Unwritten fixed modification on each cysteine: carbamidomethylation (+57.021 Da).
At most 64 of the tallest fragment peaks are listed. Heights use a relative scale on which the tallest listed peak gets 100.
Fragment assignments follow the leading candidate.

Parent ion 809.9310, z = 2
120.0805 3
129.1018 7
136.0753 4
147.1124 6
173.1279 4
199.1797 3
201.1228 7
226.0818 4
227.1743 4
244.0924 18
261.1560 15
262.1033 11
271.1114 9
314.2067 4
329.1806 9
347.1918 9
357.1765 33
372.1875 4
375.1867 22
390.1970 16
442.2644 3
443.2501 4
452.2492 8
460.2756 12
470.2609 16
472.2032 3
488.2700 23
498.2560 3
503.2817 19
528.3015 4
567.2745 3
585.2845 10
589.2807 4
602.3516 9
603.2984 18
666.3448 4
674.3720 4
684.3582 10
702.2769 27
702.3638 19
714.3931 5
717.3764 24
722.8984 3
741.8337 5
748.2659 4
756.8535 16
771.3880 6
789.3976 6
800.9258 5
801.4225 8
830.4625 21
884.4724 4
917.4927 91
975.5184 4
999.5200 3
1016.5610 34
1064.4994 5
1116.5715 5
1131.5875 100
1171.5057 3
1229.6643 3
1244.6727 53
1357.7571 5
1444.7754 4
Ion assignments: 147.11: y1 +K, 261.16: y2 +N, 390.20: y3 +E, 503.28: y4 +L, 602.35: y5 +V, 717.38: y6 +D, 830.46: y7 +I, 917.49: y8 +S, 1016.56: y9 +V, 1131.59: y10 +D, 1244.67: y11 +L, 1357.76: y12 +L, 1444.78: y13 +S, 722.90: y13(2+), 262.10: b3 +SSS, 375.19: b4 +L, 488.27: b5 +L, 603.30: b6 +D, 702.36: b7 +V, 789.40: b8 +S, 1116.57: b11 +IDV, 1229.66: b12 +L, 129.10: y1-H2O, 372.19: y3-H2O, 244.09: b3-H2O, 357.18: b4-H2O, 470.26: b5-H2O, 585.28: b6-H2O, 684.36: b7-H2O, 771.39: b8-H2O, 884.47: b9-H2O, 347.19: a4, 460.28: a5, 674.37: a7, 800.93: p-H2O(2+), 801.42: p-NH3(2+), 173.13: SL-CO internal, 199.18: LL-CO internal, 201.12: SL internal, 227.17: LL internal, 314.21: SLL internal
Candidate sequences:
- SSSLLDVSIDVLENK [0.99]
Modifications: none; Calculated mass: 1617.8461 Da; Error: +0.8 ppm; Matched intensity: 83%

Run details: The sample: run type: standard. Fragmentation was carried out by HCD. These are synthetic peptides, not a digest.